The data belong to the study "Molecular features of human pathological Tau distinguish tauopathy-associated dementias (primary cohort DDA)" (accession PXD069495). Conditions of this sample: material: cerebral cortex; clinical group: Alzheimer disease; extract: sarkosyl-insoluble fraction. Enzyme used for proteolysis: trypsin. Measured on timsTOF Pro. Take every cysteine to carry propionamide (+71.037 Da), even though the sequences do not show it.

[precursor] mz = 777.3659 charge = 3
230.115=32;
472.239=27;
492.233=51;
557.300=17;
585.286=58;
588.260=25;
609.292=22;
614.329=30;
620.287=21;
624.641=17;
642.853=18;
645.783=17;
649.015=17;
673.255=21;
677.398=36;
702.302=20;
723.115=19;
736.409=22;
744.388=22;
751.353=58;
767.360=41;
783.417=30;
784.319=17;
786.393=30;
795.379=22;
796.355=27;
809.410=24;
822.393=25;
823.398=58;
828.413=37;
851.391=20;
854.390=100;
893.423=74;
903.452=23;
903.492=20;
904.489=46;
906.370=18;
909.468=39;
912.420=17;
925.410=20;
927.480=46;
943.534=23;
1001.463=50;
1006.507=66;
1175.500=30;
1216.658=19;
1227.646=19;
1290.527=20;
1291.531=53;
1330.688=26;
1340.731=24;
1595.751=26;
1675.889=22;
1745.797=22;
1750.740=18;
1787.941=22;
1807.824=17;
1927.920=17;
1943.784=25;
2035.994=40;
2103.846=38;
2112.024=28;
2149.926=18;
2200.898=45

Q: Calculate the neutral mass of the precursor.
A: Multiplying (m/z − 1.00728) by 3 gives a neutral mass of 2329.076 Da.

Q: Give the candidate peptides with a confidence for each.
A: ALADDVVGSVLDCFSFQETDK (0.99)

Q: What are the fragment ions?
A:
* 492.23 = y4
* 585.29 = b6
* 588.26 = y9++
* 620.29 = y5
* 702.30 = y11++
* 767.36 = y6
* 828.41 = b9
* 854.39 = y7
* 909.47 = b10-H2O
* 927.48 = b10
* 1001.46 = y8
* 1175.50 = y9
* 1290.53 = y10
* 1745.80 = y15